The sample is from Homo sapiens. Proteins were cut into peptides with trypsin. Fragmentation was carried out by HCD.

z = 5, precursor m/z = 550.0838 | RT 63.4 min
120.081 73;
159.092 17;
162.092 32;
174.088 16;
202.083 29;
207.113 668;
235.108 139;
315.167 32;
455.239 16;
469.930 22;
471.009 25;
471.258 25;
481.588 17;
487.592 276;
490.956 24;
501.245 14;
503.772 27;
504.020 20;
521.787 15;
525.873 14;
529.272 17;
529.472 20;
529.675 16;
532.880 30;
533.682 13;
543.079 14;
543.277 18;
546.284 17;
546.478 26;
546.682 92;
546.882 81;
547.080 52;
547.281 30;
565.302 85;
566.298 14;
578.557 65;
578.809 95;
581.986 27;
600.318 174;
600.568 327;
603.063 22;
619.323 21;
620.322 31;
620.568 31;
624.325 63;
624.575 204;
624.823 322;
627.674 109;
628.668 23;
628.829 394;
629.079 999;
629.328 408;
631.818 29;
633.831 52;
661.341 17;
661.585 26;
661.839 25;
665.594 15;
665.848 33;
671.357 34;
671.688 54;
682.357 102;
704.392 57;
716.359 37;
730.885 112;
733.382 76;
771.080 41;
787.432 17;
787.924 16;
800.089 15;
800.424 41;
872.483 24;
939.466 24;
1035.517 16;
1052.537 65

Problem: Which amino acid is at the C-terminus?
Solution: Arginine (R).

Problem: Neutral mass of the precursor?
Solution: That works out to 2745.383 Da: (m/z − 1.00728) × 5.

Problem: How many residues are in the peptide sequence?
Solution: The peptide has 23 residues.

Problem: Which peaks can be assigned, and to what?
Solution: y8^2+ = 521.787 | y9^2+ +S = 565.302 | y10^2+ +H = 633.831 | y11^2+ +P = 682.357 | y11^3+ = 455.239 | y12^2+ +P = 730.885 | y12^3+ = 487.592 | y13^2+ +L = 787.432 | y15^2+ +GL = 872.483 | y15^3+ = 581.986 | y16^3+ +H = 627.674 | y17^3+ +M = 671.357 | y18^3+ +W = 733.382 | y19^3+ +L = 771.080 | y20^3+ +S = 800.089 | b2 +SF = 235.108 | y10-H2O^2+ = 624.823 | a2 = 207.113 | parent-H2O^5+ = 546.478 | parent-NH3^5+ = 546.682 | int NSL = 315.167 | int NSLW = 501.245 | int PPHSSL = 619.323 | immonium F = 120.081 | immonium W = 159.092 | parent-NH3^5+ M+1 = 546.882 | parent-NH3^5+ M+2 = 547.080 | parent-NH3^5+ M+3 = 547.281 | y17^3+ M+1 = 671.688 | y20^3+ M+1 = 800.424

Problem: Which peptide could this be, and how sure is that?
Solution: SFNSLWMHGLLPPHSSLPWMRPR, probability 99%

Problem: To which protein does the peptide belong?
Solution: Ameloblastin (AMBN, Q9NP70), residues 70 to 92.

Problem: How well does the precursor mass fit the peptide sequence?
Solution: Using the theoretical m/z of 550.0830, one obtains an error of +1.5 ppm.

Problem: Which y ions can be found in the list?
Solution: y8, y9, y10, y11, y12, y13, y15, y16, y17, y18, y19 and y20.

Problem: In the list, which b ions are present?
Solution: b2.